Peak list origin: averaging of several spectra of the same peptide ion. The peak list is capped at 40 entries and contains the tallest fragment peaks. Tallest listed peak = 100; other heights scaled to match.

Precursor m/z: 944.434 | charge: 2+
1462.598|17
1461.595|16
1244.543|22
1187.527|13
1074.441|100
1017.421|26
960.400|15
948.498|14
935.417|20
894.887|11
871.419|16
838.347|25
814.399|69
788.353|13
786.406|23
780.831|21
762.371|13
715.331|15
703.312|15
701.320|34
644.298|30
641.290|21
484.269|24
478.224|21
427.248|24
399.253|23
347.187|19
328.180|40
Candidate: VLDVGC[Carbamidomethyl]GIGGGDFYMAEK
ID confidence: 99%
Alternative assignments: none
Formula: C82H126N20O27S2
Theoretical neutral mass: 1886.8543 Da
Matched intensity: 92%
Source protein: Phosphoethanolamine N-methyltransferase 1 (PEAMT1, A0A1D6NER6)
Species: Zea mays
Order taken from the database: G11-D12, A16-K18
Peak labels: b3 328.180, y3 347.187, a4 399.253, b4 427.248, y4 478.224, b5 484.269, y5 641.290, b6 644.298, b7 701.320, y15^2 780.831, a8 786.406, y6 788.353, b8 814.399, y16^2 838.347, b9 871.419, y17^2 894.887, prec-H2O^2 935.417, y8 960.400, y9 1017.421, y10 1074.441, y11 1187.527, y12 1244.543, y14 1461.595, y14+i 1462.598

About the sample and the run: Sample organism: Zea mays. Frag. method: CID.